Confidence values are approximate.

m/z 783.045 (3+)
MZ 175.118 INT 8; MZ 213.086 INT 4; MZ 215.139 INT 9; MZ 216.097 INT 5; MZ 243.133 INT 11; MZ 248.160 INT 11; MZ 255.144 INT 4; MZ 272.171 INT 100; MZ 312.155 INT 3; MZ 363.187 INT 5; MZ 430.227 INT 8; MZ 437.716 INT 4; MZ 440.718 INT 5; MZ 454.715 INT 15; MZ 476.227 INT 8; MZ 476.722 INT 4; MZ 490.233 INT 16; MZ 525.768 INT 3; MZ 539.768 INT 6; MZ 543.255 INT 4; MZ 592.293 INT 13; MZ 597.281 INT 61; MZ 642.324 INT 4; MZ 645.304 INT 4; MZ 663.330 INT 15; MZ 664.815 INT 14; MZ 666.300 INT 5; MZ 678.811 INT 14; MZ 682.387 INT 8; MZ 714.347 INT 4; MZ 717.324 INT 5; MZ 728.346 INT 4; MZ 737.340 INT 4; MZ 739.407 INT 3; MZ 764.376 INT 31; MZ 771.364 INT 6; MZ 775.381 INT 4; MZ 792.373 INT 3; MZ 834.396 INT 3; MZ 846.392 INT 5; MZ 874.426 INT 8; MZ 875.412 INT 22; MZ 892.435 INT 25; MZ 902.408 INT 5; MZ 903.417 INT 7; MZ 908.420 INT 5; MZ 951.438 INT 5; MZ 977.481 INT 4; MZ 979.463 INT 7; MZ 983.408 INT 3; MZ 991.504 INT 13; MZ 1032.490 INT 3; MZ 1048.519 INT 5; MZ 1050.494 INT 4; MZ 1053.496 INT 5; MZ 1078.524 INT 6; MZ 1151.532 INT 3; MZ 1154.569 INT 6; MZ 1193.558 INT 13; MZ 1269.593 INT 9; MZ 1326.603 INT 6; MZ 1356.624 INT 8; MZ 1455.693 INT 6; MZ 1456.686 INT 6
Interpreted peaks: y2 at 248.160; y3 at 363.187; y5 at 592.293; y6 at 663.330; y7 at 764.376; y8 at 892.435; y9 at 991.504; y10 at 1154.569; y11 at 1269.593; b2 at 243.133; b4 at 543.255; b5 at 642.324; b6 at 771.364; b7 at 908.420; b7^2 at 454.715; b8 at 979.463; b8^2 at 490.233; b9 at 1078.524; b9^2 at 539.768; b10 at 1193.558; b10^2 at 597.281; b11 at 1356.624; b11^2 at 678.811; b12 at 1455.693; b12^2 at 728.346; b13^2 at 792.373; b18^2 at 1050.494; y8-18 at 874.426; y8-17 at 875.412; y8-18^2 at 437.716; a2 at 215.139; b12 13C at 1456.686
Leading candidate: IEYHVEHAVDYVQTATQDTK 99%
Monoisotopic mass: 2346.1128 Da
Backbone bonds with an ion: 15 of 19
Order not fixed by the main ion series: I1-E2, Y3-H4, T16-Q17, T19-K20

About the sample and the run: The biological material was derived from Nasonia vitripennis. The enzyme used for digestion was trypsin. Spectra from Q Exactive HF.